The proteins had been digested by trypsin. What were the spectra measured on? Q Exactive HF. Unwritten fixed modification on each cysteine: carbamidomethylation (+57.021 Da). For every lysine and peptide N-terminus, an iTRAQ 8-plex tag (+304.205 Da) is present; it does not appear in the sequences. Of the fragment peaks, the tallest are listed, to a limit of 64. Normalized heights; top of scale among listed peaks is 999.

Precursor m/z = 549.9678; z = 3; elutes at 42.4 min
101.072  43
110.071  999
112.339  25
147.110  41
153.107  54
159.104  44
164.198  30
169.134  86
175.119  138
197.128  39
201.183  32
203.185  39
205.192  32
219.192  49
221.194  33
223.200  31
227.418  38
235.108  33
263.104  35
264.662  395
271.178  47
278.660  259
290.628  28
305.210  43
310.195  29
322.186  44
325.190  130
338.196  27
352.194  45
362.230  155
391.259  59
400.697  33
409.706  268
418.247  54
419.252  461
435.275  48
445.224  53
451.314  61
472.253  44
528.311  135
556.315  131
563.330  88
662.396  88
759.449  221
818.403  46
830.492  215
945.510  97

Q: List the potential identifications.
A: GGHFDAPVQFLR
Certainty: confident

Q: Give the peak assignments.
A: 101.072: imm Q, 110.071: imm H, 169.134: int(PV-CO), 175.119: y1+, 197.128: int(PV), 235.108: int(FD-CO), 263.104: int(FD), 271.178: y2-NH3+, 278.660: b3++, 305.210: tag ion, 352.194: b4++, 362.230: b1+, 391.259: a2+, 400.697: b5-H2O++, 409.706: b5++, 418.247: y3-NH3+, 419.252: b2+, 435.275: y3+, 445.224: b6++, 472.253: int(PVQF), 528.311: a3+, 556.315: b3+, 563.330: y4+, 662.396: y5+, 759.449: y6+, 818.403: b5+, 830.492: y7+, 945.510: y8+

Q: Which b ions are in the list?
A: b1, b2, b3, b4, b5 and b6.

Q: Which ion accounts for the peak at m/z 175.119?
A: m/z 175.119 is labelled y1+, which refers to the last residue (R), charge 1+.

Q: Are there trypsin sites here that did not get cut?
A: It has none.